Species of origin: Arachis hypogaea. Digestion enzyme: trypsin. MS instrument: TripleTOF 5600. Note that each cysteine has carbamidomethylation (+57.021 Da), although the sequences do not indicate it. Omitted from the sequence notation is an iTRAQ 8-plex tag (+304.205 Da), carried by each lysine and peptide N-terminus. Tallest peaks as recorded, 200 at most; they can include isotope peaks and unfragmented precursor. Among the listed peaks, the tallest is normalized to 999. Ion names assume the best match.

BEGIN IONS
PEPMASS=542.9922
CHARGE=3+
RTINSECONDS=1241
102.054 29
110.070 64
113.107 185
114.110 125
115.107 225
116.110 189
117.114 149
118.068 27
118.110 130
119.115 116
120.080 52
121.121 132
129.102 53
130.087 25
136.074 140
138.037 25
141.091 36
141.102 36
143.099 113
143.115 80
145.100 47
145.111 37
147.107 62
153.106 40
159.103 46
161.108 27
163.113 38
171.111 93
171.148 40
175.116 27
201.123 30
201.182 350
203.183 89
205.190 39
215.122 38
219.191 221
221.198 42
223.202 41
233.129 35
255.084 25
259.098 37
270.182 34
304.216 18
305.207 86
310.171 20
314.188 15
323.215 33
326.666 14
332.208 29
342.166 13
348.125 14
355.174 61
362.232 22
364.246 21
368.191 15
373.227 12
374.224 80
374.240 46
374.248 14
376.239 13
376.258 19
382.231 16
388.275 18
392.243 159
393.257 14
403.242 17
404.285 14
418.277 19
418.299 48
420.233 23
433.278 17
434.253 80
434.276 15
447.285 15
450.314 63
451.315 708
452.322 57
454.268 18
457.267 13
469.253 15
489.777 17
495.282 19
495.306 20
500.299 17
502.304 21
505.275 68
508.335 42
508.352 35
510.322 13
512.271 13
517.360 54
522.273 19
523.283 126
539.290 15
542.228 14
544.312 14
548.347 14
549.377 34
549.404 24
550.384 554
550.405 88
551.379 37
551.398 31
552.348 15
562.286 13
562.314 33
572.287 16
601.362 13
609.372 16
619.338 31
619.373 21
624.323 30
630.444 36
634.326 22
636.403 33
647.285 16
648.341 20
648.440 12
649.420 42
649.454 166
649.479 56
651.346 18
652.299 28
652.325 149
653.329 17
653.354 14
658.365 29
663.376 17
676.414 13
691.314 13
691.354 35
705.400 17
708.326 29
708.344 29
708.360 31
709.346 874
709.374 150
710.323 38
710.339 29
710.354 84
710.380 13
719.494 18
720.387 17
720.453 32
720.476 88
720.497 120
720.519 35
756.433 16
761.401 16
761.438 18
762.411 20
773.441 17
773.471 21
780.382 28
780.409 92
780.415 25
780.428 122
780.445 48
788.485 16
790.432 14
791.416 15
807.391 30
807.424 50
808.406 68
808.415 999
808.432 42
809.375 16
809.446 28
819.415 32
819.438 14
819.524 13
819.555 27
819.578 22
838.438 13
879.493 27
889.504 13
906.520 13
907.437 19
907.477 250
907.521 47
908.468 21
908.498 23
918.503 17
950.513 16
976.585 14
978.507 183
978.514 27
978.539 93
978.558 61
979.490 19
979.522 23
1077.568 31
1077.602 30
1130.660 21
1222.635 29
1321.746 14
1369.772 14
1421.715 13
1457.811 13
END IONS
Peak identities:
y1 +K: 451.315
y2 +V: 550.384
y3 +V: 649.454
y4 +A: 720.497
y5 +V: 819.555
b1 +S: 392.243
b2 +M: 523.283
b3 +E: 652.325
b4 +G: 709.346
b5 +V: 808.415
b6 +V: 907.477
b7 +A: 978.514
b2-H2O: 505.275
a1: 364.246
a2: 495.282
a3: 624.323
a5: 780.415
a6: 879.493
int VA-CO: 143.115
int VA: 171.111
int VVA: 270.182
immonium E: 102.054
tag reporter: 113.107
tag reporter: 114.110
tag reporter: 115.107
tag reporter: 116.110
tag reporter: 117.114
tag reporter: 118.110
tag reporter: 119.115
tag reporter: 121.121
y1 iso1: 452.322
b3 iso1: 653.329
Leading candidate: SMEGVVAVVK (0.99)
Molecular formula: C58[13C]14H127N17[15N]2O20S | Calculated mass: 1625.9636 Da | Error: -5.4 ppm | Cleavages seen: 9 of 9 | Order not shown by the fragments: none